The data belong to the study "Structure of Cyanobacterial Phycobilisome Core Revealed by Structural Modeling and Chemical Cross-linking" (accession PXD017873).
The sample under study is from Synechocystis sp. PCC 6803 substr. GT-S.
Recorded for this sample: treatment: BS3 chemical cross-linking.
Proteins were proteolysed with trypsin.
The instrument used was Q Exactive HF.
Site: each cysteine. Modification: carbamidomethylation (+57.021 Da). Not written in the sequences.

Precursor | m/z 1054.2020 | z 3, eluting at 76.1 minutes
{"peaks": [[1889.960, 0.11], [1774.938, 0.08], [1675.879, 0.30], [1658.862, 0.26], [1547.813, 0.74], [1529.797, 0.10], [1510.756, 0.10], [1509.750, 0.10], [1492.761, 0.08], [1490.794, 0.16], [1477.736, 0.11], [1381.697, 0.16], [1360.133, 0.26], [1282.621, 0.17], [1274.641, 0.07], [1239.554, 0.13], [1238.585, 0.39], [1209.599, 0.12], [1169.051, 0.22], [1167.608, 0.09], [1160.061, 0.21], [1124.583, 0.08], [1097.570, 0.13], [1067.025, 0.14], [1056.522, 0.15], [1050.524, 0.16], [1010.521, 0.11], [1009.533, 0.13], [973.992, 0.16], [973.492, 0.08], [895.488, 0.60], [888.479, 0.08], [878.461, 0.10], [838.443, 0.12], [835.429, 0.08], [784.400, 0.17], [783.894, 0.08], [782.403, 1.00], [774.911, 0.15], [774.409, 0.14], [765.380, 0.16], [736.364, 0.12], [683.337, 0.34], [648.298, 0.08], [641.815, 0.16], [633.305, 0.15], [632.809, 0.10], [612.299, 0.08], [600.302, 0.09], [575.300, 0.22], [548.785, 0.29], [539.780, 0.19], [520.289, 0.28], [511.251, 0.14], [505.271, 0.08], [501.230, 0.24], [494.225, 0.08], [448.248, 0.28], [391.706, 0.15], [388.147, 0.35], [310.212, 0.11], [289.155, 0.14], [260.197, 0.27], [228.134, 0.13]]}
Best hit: AHLIDYVDAVNLSSAAQTQLSQVTDPTFR (60%)
Measured neutral mass: 3159.584 Da
Peak assignments: [(520.289, "y4"), (736.364, "y6"), (835.429, "y7"), (1050.524, "y9"), (1097.570, "b10"), (1274.641, "y11-NH3")]